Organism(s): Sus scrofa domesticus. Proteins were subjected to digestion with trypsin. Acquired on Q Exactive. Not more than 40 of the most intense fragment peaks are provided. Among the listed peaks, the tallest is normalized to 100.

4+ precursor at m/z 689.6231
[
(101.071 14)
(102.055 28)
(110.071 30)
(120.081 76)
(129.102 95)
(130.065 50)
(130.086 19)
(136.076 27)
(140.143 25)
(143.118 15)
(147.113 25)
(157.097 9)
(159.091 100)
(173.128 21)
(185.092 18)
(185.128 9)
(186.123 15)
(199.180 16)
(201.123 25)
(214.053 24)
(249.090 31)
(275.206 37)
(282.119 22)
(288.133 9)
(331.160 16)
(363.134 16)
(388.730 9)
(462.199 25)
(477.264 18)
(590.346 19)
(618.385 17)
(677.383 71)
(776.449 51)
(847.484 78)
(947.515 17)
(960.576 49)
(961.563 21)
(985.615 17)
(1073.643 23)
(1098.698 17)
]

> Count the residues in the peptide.
Its length is 24 residues.

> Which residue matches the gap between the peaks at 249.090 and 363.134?
Peak-to-peak difference 114.044; matches asparagine (N), residue mass 114.043.

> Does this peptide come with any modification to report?
Yes, the peptide has oxidation on M2.

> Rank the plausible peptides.
- TM(+15.99)NVFLKDSITTWEILAVSLSDKK (99%)

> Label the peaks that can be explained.
y1 at 147.11, y2 at 275.21, y4 at 477.26, y5 at 590.35, y6 at 677.38, y7 at 776.45, y7^2+ at 388.73, y8 at 847.48, y9 at 960.58, y10 at 1073.64, b2 at 249.09, b3 at 363.13, b4 at 462.20, y1-H2O at 129.10, y1-NH3 at 130.09, b2-CH4SO at 185.09, int SI-CO at 173.13, int LA at 185.13, int SI at 201.12, int TW at 288.13, int KDS at 331.16, imm. E at 102.06, imm. F at 120.08, imm. W at 159.09

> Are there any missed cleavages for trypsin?
Yes; the enzyme missed 2, after K7 and K23.

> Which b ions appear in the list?
b2, b3 and b4.

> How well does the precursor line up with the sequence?
The theoretical m/z is 689.6201, which gives an error of +4.3 ppm.

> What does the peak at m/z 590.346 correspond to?
For m/z 590.346, the assignment is y5: the last 5 residues (LSDKK), charge 1+.